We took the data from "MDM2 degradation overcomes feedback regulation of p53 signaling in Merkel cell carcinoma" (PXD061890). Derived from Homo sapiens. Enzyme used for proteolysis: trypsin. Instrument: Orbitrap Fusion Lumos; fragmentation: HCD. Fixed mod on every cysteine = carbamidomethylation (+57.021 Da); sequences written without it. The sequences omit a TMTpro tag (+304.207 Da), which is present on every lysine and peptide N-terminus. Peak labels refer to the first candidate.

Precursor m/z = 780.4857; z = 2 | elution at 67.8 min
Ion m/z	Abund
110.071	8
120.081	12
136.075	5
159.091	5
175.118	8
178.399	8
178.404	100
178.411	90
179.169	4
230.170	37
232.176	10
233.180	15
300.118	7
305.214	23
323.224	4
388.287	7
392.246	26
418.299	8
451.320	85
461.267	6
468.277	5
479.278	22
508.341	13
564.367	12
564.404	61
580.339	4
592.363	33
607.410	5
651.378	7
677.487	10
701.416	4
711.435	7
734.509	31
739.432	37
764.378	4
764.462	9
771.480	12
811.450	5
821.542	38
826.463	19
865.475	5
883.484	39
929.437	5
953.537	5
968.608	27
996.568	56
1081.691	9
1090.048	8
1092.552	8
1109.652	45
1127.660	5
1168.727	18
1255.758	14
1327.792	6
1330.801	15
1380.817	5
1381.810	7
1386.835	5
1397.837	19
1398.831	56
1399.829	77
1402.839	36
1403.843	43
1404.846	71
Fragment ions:
- 120.08: Imm-F
- 305.21: whole tag
- 392.25: b_1
- 451.32: y_1
- 461.27: b_2-H2O
- 479.28: b_2
- 564.37: a_3
- 564.40: y_2
- 592.36: b_3
- 677.49: y_3
- 711.44: a_4
- 734.51: y_4
- 739.43: b_4
- 771.48: precursor-H2O(2+)
- 821.54: y_5
- 826.46: b_5
- 865.48: b_6-H2O
- 883.48: b_6
- 968.61: y_6
- 996.57: b_7
- 1081.69: y_7
- 1109.65: b_8
- 1168.73: y_8
Likeliest peptide: SSLFSGILK
Confidence in the match: 99%
Next best: none close
Formula: C60[13C]14H124N12[15N]4O19
Explained intensity: 46%
Bonds covered: 8 of 8
Protein: DNA-dependent protein kinase catalytic subunit (PRKDC, P78527)
Protein's organism: Homo sapiens
Precursor neutral mass: 1558.957 Da
Cleavage: one end was not made by the enzyme